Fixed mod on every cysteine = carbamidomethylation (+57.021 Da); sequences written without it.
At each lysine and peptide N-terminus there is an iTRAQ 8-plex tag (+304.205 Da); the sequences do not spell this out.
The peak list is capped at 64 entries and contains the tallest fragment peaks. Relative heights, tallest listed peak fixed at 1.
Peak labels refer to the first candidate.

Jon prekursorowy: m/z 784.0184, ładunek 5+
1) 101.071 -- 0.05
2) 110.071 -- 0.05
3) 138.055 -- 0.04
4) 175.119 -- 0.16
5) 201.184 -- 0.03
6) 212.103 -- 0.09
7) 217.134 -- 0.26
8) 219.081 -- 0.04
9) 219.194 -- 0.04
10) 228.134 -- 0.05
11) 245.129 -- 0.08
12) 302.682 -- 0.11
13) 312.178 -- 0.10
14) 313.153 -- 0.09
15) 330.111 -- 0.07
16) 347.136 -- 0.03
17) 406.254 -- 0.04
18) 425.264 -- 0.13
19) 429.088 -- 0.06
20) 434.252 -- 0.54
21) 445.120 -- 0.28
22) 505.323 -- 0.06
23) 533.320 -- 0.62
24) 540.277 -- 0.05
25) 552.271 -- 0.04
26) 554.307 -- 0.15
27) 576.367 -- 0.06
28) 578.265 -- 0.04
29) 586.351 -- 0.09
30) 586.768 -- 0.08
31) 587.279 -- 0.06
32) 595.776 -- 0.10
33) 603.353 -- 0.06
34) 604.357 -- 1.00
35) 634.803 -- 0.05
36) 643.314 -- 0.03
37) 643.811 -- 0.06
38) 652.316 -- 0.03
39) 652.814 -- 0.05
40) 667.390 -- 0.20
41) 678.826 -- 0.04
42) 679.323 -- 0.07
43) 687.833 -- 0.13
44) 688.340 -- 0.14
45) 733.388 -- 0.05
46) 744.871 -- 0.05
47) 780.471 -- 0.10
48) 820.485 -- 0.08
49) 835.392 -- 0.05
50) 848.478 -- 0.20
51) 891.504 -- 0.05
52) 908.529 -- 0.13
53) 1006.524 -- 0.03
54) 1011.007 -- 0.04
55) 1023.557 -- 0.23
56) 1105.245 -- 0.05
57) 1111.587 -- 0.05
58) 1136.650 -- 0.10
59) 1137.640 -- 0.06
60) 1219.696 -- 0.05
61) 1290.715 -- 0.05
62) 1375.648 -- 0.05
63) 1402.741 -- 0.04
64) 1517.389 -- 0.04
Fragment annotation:
- 604.36: b3
- 533.32: b2
- 434.25: b1
- 217.13: internal-PF-CO
- 1023.56: y8
- 667.39: y5
- 848.48: b5
- 175.12: y1
- 554.31: y4
- 425.26: y3
- 908.53: y7
- 780.47: y6
- 1136.65: y9
- 312.18: y2
- 313.15: internal-PNT
- 586.35: b3-H2O
- 212.10: internal-PN
- 245.13: internal-PF
- 820.49: a5
- 505.32: a2
- 576.37: a3
- 1137.64: y9+i
- 891.50: y7-NH3
- 1290.72: y11-CH4SO
- 110.07: imm H
- 1111.59: b18^2
- 101.07: imm Q
- 228.13: internal-LN
- 733.39: y12-NH3^2
- 540.28: internal-PNTLN
- 219.08: internal-AM[+15.9949]
- 1011.01: b16-NH3^2
- 406.25: a1
- 347.14: internal-QAM[+15.9949]
- 1006.52: y8-NH3
Rank 1: EVAPFPNTLNPHEAESLALVQAM[+15.9949]IDQILELHR
Chance of being right: 90%
Lower-ranked matches: none
Mods: oxidation on M23 | Monoisotopic mass: 3915.0507 Da | Precursor error: +1.2 ppm | Intensity explained: 73% | Backbone bonds with an ion: 14 of 31 | Measured neutral mass: 3915.056 Da | Order not shown by the fragments: P4-F5, P6-A18, L19-M23

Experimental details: Sample source (organism): Rattus rattus. Recorded for this sample: material: INS-1E insulinoma cells; strain: INS-1E. Digestion: trypsin. Instrument: LTQ Orbitrap Velos, HCD.